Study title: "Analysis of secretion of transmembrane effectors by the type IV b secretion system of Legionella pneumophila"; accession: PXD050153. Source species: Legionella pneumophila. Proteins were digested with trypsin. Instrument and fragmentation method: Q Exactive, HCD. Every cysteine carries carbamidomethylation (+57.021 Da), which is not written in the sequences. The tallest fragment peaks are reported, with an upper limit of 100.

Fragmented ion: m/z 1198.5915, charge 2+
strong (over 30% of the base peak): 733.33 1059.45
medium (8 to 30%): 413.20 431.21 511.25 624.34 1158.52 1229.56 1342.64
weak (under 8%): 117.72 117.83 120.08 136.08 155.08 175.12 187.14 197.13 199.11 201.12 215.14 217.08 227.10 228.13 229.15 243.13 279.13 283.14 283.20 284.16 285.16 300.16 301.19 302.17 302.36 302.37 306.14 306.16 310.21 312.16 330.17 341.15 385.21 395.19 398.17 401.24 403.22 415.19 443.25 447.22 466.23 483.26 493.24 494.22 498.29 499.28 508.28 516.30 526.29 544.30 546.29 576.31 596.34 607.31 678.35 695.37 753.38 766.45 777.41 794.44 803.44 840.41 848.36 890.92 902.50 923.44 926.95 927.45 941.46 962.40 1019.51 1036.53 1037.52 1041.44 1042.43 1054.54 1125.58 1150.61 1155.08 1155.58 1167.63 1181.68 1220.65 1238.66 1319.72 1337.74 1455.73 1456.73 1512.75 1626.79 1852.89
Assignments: 175.12 is y1 +R | 306.16 is y2 +M | 733.33 is y6 | 848.36 is y7 +D | 962.40 is y8 +N | 1059.45 is y9 +P | 1158.52 is y10 +V | 1229.56 is y11 +A | 1342.64 is y12 +I | 1455.73 is y13 +I | 1512.75 is y14 +G | 1626.79 is y15 +N | 1852.89 is y17 +PE | 926.95 is y17²⁺ | 215.14 is b2 +TL | 302.17 is b3 +S | 431.21 is b4 +E | 544.30 is b5 +L | 941.46 is b9 | 1054.54 is b10 +I | 1167.63 is b11 +I | 1238.66 is b12 +A | 1337.74 is b13 +V | 1041.44 is y9-H2O | 1042.43 is y9-NH3 | 197.13 is b2-H2O | 284.16 is b3-H2O | 413.20 is b4-H2O | 526.29 is b5-H2O | 923.44 is b9-H2O | 1036.53 is b10-H2O | 1037.52 is b10-NH3 | 1150.61 is b11-NH3 | 1220.65 is b12-H2O | 1319.72 is b13-H2O | 187.14 is a2 | 403.22 is a4 | 516.30 is a5 | 199.11 is int(PE-CO) | 201.12 is int(LS) | 217.08 is int(SE) | 227.10 is int(PE) | 243.13 is int(EL) | 285.16 is int(NGI) | 312.16 is int(LSE-H2O) | 330.17 is int(LSE) | 341.15 is int(PEN) | 398.17 is int(PENG) | 443.25 is int(LSEL) | 511.25 is int(PENGI) | 624.34 is int(PENGII) | 927.45 is y17²⁺ M+1 | 1456.73 is y13 M+1
Interpretation: TLSELPENGIIAVPNDPSNEMR - 50%; alternatively TLSELPENGLIAVPNDPSNEMR - 50%
Observed mass: 2395.168 Da